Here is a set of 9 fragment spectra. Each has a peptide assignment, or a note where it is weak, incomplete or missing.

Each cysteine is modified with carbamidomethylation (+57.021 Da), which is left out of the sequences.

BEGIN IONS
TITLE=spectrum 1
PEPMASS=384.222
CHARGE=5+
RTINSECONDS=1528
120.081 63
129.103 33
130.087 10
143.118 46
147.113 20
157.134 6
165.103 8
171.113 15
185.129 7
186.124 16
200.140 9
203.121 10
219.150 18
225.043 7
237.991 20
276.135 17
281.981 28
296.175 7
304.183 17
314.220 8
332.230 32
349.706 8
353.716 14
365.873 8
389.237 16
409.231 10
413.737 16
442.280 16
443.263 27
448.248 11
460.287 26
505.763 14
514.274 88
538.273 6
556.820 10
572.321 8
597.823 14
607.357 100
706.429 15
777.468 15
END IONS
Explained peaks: 147.113 y1 +K, 332.230 y3 +GK, 460.287 y4 +Q, 607.357 y5 +F, 304.183 y5^2+, 203.121 y5^3+, 706.429 y6 +V, 353.716 y6^2+, 777.468 y7 +A, 389.237 y7^2+, 349.706 b5^2+, 413.737 b6^2+ +Q, 514.274 b8^2+ +SN, 129.103 y1-H2O, 130.087 y1-NH3, 314.220 y3-H2O, 442.280 y4-H2O, 443.263 y4-NH3, 448.248 b7-H2O^2+, 505.763 b8-NH3^2+, 597.823 b10-NH3^2+, 143.118 internal-AV-CO, 157.134 internal-IA-CO, 171.113 internal-AV, 185.129 internal-IA, 186.124 internal-GK, 276.135 internal-FQ, 120.081 imm(F)
Candidate peptides:
1) RRKEQQSNIAVFQGKK: 0.99
Matched intensity: 83%; Neutral mass: 1916.074 Da

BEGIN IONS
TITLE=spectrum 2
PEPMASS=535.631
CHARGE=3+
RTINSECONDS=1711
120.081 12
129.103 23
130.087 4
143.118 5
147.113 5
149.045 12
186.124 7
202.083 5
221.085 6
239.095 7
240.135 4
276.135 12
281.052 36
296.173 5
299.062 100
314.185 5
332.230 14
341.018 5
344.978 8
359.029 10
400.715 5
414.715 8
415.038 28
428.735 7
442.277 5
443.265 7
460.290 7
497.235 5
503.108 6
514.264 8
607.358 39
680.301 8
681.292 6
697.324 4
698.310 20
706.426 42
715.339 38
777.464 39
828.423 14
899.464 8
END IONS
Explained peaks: 147.113 y1 +K, 332.230 y3 +GK, 460.290 y4 +Q, 607.358 y5 +F, 706.426 y6 +V, 777.464 y7 +A, 514.264 b4, 715.339 b6 +SN, 828.423 b7 +I, 414.715 b7^2+, 899.464 b8 +A, 129.103 y1-H2O, 130.087 y1-NH3, 442.277 y4-H2O, 443.265 y4-NH3, 240.135 b2-H2O, 497.235 b4-NH3, 697.324 b6-H2O, 698.310 b6-NH3, 186.124 internal-GK, 202.083 internal-SN, 276.135 internal-FQ, 314.185 internal-QGK, 120.081 imm(F)
Candidate peptides:
1) KEQQSNIAVFQGKK: 0.99
Matched intensity: 57%; Neutral mass: 1603.871 Da

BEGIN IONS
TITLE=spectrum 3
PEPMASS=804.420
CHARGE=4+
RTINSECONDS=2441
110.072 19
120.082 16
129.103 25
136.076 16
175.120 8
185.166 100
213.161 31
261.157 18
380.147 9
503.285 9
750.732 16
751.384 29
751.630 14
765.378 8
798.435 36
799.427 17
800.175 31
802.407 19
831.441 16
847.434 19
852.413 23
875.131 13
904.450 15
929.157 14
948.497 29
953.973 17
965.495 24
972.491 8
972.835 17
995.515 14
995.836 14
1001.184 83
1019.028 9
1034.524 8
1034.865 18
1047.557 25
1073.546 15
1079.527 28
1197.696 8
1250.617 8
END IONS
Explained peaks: 261.157 y2 +NK, 503.285 y4 +EI, 765.378 y6 +FD, 852.413 y7 +S, 965.495 y8 +L, 1079.527 y9 +N, 953.973 y16^2+, 929.157 y23^3+, 1001.184 y25^3+ +SE, 213.161 b2 +LV, 129.103 y1-H2O, 185.166 a2, 380.147 internal-SEY, 110.072 imm(H), 120.082 imm(F), 136.076 imm(Y)
Candidate peptides:
1) LVSEYMSKKIKVDEFVTHNLSFDEINK at M+1: 0.90
Matched intensity: 52%; Neutral mass: 3213.651 Da (M+1 peak)

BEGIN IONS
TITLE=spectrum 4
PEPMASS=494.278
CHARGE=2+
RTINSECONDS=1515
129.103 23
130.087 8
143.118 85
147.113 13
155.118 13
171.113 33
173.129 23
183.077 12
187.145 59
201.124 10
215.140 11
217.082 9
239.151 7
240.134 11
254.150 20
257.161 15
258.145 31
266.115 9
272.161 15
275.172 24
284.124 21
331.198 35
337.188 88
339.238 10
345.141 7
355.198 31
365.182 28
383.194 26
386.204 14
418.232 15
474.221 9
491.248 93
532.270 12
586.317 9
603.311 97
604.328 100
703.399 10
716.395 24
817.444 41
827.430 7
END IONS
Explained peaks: 147.113 y1 +K, 331.198 y3 +PS, 418.232 y4 +S, 532.270 y5 +N, 603.311 y6 +A, 716.395 y7 +I, 817.444 y8 +T, 171.113 b2 +AV, 272.161 b3 +T, 129.103 y1-H2O, 130.087 y1-NH3, 254.150 b3-H2O, 143.118 a2, 386.204 internal-IANS
Candidate peptides:
1) AVTIANSPSK: 0.99
Matched intensity: 39%; Neutral mass: 986.541 Da

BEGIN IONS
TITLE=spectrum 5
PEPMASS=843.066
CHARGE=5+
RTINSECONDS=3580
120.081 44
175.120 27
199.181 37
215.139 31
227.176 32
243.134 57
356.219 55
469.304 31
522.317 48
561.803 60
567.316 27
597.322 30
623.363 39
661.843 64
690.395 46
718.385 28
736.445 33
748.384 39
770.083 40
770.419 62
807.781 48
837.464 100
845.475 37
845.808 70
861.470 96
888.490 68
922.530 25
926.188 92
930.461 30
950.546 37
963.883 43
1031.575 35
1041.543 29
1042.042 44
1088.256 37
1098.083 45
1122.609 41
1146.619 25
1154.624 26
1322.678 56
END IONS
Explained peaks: 175.120 y1 +R, 522.317 y4 +PLH, 623.363 y5 +T, 736.445 y6 +L, 922.530 y7 +W, 1041.543 y18^2+, 1098.083 y19^2+ +L, 1154.624 y20^2+ +I, 770.083 y20^3+, 807.781 y21^3+ +L, 845.475 y22^3+ +L, 888.490 y23^3+ +E, 926.188 y24^3+ +I, 963.883 y25^3+ +I, 690.395 b7, 837.464 b8 +F, 950.546 b9 +L, 561.803 b11^2+ +GD, 597.322 b12^2+ +A, 1322.678 b13 +E, 661.843 b13^2+, 718.385 b14^2+ +I, 199.181 internal-II-CO, 215.139 internal-LT, 227.176 internal-II, 243.134 internal-EI, 356.219 internal-EII, 469.304 internal-IIEL, 120.081 imm(F), 770.419 y20^3+ 13C, 845.808 y22^3+ 13C, 1042.042 y18^2+ 13C
Candidate peptides:
1) TPLHVAAFLGDAEIIELLILSGARVNAKDNM[Oxidation]WLTPLHR: 0.90
Matched intensity: 82%; Neutral mass: 4210.294 Da

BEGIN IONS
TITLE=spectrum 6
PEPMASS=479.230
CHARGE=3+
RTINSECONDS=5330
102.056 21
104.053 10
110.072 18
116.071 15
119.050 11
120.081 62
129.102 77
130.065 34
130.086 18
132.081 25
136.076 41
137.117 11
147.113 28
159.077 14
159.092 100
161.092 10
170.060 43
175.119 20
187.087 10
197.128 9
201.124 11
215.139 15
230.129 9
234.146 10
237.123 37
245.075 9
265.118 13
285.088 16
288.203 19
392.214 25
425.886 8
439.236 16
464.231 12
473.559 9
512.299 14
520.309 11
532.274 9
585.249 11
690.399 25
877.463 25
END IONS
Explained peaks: 147.113 y1 +K, 234.146 y2 +S, 392.214 y4 +GT, 520.309 y5 +K, 877.463 y8 +N[Deamidated]EL, 439.236 y8^2+, 532.274 y9^2+ +W, 129.102 y1-H2O, 130.086 y1-NH3, 473.559 precursor-NH3^3+, 102.056 imm(E), 159.092 imm(W)
Candidate peptides:
1) WDAWN[Deamidated]ELKGTSK: 0.90
Matched intensity: 40%; Neutral mass: 1434.668 Da

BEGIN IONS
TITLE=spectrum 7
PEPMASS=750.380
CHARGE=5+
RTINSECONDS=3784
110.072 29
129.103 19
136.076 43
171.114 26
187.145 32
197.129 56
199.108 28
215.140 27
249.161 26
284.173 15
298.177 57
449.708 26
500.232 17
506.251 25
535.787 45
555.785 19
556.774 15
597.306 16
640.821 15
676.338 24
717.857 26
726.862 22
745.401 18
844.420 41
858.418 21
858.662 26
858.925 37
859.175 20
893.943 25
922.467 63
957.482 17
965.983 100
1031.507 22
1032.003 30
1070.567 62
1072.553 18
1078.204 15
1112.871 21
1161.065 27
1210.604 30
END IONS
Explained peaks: 215.140 b2 +LT, 922.467 b26^3+, 197.129 b2-H2O, 298.177 b3-H2O, 187.145 a2, 110.072 imm(H), 136.076 imm(Y)
Candidate peptides:
1) LTTPTYGDLN[Deamidated]HLVSATMSGVTTSLRFPGQLNADLR: 0.15
2) LTTPTYGDLNHLVSATMSGVTTSLRFPGQLN[Deamidated]ADLR: 0.10
3) LTTPTYGDLNHLVSATMSGVTTSLRFPGQLNADLR at M+1: 0.10
4) TLPIQAQSQGSRTPLMAESSPTNSPSSGNHLATPQR at M+1: 0.10
Neutral mass: 3746.864 Da

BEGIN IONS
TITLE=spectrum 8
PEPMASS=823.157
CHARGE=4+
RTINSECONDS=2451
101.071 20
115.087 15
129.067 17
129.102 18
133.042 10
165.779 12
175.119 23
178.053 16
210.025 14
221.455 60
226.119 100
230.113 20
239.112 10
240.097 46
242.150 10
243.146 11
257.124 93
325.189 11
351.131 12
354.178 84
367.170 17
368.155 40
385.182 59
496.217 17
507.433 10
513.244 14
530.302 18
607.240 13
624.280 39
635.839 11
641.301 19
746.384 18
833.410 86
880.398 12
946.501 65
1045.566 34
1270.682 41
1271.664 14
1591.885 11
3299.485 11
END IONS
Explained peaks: 175.119 y1 +R, 530.302 y5, 746.384 y7 +SE, 833.410 y8 +S, 946.501 y9 +L, 1045.566 y10 +V, 1270.682 y12 +PQ, 635.839 y12^2+, 257.124 b2 +QQ, 385.182 b3 +Q, 513.244 b4 +Q, 641.301 b5 +Q, 239.112 b2-H2O, 240.097 b2-NH3, 367.170 b3-H2O, 368.155 b3-NH3, 496.217 b4-NH3, 624.280 b5-NH3, 880.398 b7-NH3, 101.071 a1, 226.119 internal-QP, 242.150 internal-QL, 325.189 internal-PQV, 354.178 internal-QQP
Candidate peptides:
1) QQQQQQQQQQQQQPQQPQVLSSEGGQLR at M+1: 0.85
Matched intensity: 77%; Neutral mass: 3288.599 Da (M+1 peak)

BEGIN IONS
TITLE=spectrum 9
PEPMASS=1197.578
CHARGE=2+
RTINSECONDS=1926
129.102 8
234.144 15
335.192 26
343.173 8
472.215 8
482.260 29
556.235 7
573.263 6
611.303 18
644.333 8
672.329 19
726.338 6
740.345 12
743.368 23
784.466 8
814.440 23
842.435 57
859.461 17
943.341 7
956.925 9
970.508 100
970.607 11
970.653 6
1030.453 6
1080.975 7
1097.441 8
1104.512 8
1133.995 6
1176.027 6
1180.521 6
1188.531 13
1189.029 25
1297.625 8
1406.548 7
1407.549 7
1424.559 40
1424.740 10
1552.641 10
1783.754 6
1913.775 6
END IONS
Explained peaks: 234.144 y2 +SK, 335.192 y3 +T, 482.260 y4 +F, 611.303 y5 +E, 740.345 y6 +E, 343.173 b3 +ADR, 472.215 b4 +E, 573.263 b5 +T, 672.329 b6 +V, 743.368 b7 +A, 842.435 b8 +V, 129.102 y1-H2O, 556.235 b5-NH3, 726.338 b7-NH3, 644.333 a6, 814.440 a8
Candidate peptides:
1) ADRETVAVKPTENNEEEFTSK: 0.99
Matched intensity: 45%; Neutral mass: 2393.141 Da

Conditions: The biological source of the sample is Homo sapiens. enzyme=trypsin. Fragmentation was carried out by HCD.